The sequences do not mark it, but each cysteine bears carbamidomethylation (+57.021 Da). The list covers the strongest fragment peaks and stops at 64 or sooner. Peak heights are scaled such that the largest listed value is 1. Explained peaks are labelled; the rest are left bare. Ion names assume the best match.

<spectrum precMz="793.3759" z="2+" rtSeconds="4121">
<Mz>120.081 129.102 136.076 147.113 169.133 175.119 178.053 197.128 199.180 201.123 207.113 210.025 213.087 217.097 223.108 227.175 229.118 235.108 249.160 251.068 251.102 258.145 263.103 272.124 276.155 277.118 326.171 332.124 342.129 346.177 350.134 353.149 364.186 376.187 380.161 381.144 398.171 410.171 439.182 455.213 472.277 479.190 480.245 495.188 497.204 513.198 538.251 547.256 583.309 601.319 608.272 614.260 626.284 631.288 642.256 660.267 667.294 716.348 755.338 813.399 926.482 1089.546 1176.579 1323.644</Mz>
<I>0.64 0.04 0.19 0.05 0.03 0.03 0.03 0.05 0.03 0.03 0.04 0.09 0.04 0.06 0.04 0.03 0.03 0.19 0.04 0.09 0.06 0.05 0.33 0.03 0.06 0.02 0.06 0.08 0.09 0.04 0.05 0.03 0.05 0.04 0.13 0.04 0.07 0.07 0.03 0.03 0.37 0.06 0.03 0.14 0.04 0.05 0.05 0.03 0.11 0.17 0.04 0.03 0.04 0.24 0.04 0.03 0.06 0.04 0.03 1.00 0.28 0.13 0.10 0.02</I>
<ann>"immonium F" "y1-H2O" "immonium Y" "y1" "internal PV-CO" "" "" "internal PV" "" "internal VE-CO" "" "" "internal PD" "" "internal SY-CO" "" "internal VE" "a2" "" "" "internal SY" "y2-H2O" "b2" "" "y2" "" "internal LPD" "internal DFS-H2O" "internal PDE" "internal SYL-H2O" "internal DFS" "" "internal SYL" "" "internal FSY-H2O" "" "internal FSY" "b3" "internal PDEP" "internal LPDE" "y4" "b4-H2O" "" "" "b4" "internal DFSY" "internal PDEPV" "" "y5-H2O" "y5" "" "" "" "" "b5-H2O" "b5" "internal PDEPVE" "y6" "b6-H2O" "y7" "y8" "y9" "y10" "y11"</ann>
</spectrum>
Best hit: FDFSYLPDEPVEK [0.99]
Modified residues: none
Elemental formula: C75H104N14O24
Calculated mass: 1584.7348 Da
Precursor error: +1.5 ppm
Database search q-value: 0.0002
From protein: Thiaminase-2/PQQC domain-containing protein (PLOB_00018663, A0ABN8NLZ3)
Residues: 21-33
Species: Porites lobata
Order not shown by the fragments: F1-D2, P10-V11

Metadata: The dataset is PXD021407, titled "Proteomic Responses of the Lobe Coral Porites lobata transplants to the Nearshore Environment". The sample is from Porites lobata. Sample details: material: coral fragment; extract: host S9 post-mitochondrial protein fraction, tryptic digest. Protease for the digest: trypsin. Fragmentation was carried out by HCD, with Q Exactive as the instrument.